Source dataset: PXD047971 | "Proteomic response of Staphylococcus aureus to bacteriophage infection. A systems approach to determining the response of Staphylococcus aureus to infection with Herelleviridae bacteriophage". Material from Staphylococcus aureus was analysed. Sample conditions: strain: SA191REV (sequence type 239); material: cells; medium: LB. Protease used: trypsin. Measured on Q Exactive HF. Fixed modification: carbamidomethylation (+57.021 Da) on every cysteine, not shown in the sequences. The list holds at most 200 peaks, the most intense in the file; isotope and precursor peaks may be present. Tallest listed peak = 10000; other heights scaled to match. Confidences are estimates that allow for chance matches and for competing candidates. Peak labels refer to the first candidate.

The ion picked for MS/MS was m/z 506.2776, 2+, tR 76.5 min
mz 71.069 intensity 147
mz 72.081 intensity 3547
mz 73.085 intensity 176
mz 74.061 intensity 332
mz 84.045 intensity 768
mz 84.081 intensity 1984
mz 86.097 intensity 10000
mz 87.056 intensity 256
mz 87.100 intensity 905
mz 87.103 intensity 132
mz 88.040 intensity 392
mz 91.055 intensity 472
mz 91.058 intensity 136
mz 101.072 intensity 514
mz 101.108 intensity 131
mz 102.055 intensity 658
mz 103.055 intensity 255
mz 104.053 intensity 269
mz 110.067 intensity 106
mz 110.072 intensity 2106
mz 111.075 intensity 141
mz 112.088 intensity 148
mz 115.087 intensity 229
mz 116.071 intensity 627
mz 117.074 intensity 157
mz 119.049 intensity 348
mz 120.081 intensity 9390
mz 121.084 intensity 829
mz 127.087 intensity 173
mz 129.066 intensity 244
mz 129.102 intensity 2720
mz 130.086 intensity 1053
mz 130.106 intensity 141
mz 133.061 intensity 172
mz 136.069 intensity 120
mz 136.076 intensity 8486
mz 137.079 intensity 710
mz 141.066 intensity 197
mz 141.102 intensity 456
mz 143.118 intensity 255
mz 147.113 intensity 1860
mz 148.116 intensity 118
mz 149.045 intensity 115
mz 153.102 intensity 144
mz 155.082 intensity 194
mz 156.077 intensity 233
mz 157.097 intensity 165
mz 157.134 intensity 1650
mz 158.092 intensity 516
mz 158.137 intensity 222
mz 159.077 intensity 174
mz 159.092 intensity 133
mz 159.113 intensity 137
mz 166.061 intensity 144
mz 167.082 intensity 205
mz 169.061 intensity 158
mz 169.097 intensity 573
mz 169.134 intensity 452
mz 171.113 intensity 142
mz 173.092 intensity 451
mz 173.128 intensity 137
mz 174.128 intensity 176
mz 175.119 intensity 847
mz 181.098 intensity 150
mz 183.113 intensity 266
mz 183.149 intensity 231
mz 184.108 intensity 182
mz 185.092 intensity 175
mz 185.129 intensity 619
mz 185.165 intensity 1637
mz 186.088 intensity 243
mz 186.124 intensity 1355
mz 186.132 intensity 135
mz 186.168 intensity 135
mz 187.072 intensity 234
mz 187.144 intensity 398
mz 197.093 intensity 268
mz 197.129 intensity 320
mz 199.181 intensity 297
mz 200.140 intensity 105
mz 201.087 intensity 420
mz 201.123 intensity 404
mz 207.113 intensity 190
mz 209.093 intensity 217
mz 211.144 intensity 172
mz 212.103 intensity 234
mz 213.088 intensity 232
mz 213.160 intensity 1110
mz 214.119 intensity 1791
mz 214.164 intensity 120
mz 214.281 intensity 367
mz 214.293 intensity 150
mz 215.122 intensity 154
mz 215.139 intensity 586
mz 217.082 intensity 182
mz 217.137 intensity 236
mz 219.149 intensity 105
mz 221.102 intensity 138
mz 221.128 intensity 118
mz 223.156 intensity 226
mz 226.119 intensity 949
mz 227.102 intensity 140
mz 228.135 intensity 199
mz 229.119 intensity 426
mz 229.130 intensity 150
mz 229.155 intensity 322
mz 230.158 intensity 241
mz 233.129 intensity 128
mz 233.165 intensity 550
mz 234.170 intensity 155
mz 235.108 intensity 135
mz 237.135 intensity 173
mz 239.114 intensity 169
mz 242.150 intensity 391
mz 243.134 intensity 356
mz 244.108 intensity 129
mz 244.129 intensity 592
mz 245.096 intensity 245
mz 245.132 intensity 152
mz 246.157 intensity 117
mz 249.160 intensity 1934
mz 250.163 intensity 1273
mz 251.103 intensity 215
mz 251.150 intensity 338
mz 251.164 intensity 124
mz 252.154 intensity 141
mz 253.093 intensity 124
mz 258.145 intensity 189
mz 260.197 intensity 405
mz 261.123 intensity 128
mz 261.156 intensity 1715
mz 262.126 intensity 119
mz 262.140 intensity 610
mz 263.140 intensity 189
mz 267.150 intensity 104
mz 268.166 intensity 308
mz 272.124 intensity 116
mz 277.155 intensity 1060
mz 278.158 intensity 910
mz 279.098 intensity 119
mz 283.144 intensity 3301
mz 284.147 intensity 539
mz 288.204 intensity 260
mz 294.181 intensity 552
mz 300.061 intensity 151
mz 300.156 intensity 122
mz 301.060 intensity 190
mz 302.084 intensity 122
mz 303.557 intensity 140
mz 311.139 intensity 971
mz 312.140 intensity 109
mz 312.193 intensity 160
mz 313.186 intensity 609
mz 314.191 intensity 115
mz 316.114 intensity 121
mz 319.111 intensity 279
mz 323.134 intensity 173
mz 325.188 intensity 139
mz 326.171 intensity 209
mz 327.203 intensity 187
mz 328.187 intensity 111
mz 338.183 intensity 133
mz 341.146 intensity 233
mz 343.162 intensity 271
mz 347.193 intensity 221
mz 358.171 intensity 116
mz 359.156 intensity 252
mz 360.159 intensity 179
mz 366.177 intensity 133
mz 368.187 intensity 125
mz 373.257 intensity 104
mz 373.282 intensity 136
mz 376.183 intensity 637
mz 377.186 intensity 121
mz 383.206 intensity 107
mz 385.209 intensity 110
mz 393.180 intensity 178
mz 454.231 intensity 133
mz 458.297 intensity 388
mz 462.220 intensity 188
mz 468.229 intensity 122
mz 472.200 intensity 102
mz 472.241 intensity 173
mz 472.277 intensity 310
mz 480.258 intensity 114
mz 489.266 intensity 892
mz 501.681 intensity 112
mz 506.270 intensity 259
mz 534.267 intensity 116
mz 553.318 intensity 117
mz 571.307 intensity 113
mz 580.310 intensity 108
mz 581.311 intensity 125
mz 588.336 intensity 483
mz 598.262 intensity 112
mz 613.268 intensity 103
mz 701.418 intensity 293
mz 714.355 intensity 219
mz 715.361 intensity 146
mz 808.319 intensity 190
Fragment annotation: immonium V 72.081 | immonium V isotope 73.085 | immonium K-NH3 84.081 | immonium L/I 86.097 | immonium N 87.056 | immonium L/I isotope 87.100 | immonium D 88.040 | immonium K 101.108 | immonium F 120.081 | immonium F isotope 121.084 | y1-H2O 129.102 | y1-NH3 130.086 | y1-H2O isotope 130.106 | immonium Y 136.076 | immonium Y isotope 137.079 | y1 147.113 | y1 isotope 148.116 | int IV-CO 185.165 | int LD-CO 201.123 | int IV 213.160 | int IV isotope 214.164 | int LD 229.119 | y2-NH3 244.129 | y2-NH3 isotope 245.132 | int YI-CO 249.160 | y2 261.156 | int YI 277.155 | a2 283.144 | a2 isotope 284.147 | b2 311.139 | b2 isotope 312.140 | int VLD 328.187 | int LDN 343.162 | y3-H2O 358.171 | y3-NH3 359.156 | y3 376.183 | y3 isotope 377.186 | y4-NH3 472.241 | y4 489.266 | y5-NH3 571.307 | y5 588.336 | y6 701.418
Best hit: FYIVLDNK (firm, 99%)
Modified residues: none
Theoretical neutral mass: 1010.5437 Da
Mass error: -3.0 ppm
Bonds covered: 6 of 7
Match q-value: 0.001
Stretches of unproven order: F1-Y2